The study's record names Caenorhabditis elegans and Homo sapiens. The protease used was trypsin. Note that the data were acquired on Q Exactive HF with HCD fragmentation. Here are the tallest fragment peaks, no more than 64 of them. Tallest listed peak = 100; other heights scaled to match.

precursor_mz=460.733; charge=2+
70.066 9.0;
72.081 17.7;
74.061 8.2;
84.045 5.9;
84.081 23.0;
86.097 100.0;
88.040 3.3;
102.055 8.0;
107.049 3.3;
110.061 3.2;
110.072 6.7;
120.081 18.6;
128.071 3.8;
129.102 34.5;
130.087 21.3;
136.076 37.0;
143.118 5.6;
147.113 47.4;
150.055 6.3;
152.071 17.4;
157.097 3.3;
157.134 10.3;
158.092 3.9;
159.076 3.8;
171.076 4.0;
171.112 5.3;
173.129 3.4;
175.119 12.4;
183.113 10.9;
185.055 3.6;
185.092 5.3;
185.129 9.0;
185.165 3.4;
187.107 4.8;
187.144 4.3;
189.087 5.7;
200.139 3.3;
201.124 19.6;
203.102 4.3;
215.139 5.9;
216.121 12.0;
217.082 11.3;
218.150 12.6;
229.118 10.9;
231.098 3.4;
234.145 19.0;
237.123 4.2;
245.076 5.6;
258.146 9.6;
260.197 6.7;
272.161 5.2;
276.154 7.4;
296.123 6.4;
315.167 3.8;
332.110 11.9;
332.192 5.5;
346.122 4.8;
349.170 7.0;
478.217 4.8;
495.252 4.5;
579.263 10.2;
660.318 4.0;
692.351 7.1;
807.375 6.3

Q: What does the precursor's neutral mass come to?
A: (m/z − 1.00728) × 2 = 919.451 Da.

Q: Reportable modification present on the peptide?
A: None to report.

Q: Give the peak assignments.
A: 147.113 y1; 234.145 y2; 349.170 y3; 478.217 y4; 579.263 y5; 692.351 y6; 807.375 y7; 229.118 b2; 129.102 y1-18; 130.087 y1-17; 231.098 y4-17(2+); 201.124 a2; 332.110 int. EDS; 346.122 int. TED; 74.061 T immonium; 84.045 E-18 immonium; 84.081 K-17 immonium; 86.097 L/I immonium; 88.040 D immonium; 102.055 E immonium

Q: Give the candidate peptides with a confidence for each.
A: LDITEDSK (near certain, 99%)